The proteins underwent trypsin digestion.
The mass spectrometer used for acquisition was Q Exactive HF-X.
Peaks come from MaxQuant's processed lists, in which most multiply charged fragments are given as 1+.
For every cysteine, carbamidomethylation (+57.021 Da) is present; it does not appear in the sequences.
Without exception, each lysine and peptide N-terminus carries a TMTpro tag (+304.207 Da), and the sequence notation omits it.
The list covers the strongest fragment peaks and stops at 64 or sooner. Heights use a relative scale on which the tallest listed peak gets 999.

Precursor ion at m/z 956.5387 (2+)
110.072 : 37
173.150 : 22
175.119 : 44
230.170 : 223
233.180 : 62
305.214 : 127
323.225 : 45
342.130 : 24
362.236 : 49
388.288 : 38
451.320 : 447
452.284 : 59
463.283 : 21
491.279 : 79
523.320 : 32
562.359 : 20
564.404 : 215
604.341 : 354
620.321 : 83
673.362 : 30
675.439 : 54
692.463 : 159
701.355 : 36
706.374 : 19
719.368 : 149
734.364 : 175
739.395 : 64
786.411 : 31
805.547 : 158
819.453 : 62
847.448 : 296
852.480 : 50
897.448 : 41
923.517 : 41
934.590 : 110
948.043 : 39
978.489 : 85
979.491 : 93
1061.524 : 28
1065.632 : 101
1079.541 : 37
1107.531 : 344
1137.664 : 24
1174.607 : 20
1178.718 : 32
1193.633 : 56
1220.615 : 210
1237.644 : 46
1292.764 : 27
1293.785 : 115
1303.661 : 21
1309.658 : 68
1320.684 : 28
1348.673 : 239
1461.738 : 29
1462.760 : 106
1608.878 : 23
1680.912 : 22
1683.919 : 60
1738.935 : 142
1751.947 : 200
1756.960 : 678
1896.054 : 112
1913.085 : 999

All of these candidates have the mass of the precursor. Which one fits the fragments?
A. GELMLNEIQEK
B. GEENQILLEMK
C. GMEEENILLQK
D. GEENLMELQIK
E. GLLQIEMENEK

Answer: D
Matched b and y ions: 4 for A, 8 for B, 7 for C, 17 for D and 4 for E.

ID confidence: 0.99
Marked peaks: 305.214: whole tag | 362.236: b1 | 451.320: y1 | 463.283: a2 | 491.279: b2 | 564.404: y2 | 620.321: b3 | 675.439: y3-NH3 | 692.463: y3 | 706.374: a4 | 734.364: b4 | 805.547: y4 | 819.453: a5 | 847.448: b5 | 934.590: y5 | 978.489: b6 | 979.491: b6 13C | 1065.632: y6 | 1079.541: a7 | 1107.531: b7 | 1178.718: y7 | 1220.615: b8 | 1292.764: y8 | 1320.684: a9 | 1348.673: b9